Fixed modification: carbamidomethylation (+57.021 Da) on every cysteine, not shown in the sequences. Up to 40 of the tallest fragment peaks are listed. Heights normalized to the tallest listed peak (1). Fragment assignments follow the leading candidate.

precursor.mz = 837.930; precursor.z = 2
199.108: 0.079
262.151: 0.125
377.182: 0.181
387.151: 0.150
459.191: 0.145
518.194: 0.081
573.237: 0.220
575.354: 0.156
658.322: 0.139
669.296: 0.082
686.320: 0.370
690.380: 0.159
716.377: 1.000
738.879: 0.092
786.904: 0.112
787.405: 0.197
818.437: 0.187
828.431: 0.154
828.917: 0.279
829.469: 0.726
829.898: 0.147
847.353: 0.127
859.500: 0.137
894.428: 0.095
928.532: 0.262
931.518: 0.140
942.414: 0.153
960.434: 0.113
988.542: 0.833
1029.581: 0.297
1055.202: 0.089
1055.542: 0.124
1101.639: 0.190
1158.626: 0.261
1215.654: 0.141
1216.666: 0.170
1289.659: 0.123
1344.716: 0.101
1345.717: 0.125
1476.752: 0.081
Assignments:
262.151	y2 +SR
575.354	y5 +SLL
690.380	y6 +D
818.437	y7 +Q
931.518	y8 +L
988.542	y9 +G
1101.639	y10 +I
1215.654	y11 +N
1344.716	y12 +E
786.904	y14 2+ +PM
199.108	b2 +TP
459.191	b4 +ME
573.237	b5 +N
686.320	b6 +I
669.296	b6-NH3
658.322	a6
828.431	prec-H2O 2+
828.917	prec-NH3 2+
787.405	y14 2+ isotope
1216.666	y11 isotope
1345.717	y12 isotope
Rank 1: TPMENIGLQDSLLSR as its M+1 isotope (0.90)
PTMs: none
Chemical formula: C70H120N20O25S
Calculated mass: 1672.8454 Da
Explained intensity: 49%
Organism: Homo sapiens
Neutral mass: 1673.845 Da (M+1 peak)
Residues the ladder does not order: S11-L13, S14-R15

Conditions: Sample: Homo sapiens. Digestion enzyme: trypsin. Note that fragmentation was by HCD.